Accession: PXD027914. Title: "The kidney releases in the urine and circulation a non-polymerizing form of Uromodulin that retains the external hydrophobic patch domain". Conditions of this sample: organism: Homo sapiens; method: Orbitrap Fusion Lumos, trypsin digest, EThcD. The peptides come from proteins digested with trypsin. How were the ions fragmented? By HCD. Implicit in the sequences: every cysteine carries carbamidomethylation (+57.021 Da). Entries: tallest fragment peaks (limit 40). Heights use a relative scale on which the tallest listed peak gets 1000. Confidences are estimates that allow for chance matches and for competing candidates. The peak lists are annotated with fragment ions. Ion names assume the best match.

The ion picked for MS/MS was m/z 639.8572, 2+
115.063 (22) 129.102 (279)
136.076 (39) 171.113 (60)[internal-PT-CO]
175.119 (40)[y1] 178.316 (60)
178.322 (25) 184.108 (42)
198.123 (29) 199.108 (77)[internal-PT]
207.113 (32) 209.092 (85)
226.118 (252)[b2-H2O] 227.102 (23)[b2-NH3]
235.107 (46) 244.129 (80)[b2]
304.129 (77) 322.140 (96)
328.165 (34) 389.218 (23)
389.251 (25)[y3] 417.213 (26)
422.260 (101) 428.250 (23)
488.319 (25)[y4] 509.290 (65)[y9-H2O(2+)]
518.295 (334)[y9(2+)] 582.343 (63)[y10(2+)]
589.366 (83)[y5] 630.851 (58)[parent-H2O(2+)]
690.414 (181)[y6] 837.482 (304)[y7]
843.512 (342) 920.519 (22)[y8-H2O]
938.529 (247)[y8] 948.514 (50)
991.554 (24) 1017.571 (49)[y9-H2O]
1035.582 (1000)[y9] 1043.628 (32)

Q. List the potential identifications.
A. DKPTFTTVTLR
Confidence: near certain

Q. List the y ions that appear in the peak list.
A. y1, y3, y4, y5, y6, y7, y8, y9 and y10.

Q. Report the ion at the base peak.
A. m/z 1035.582 corresponds to y9, i.e. the last 9 residues (PTFTTVTLR), charge 1+.

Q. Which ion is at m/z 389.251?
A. m/z: 389.251 | Ion: y3 | Description: the last 3 residues (TLR), charge 1+

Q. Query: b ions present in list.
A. b2.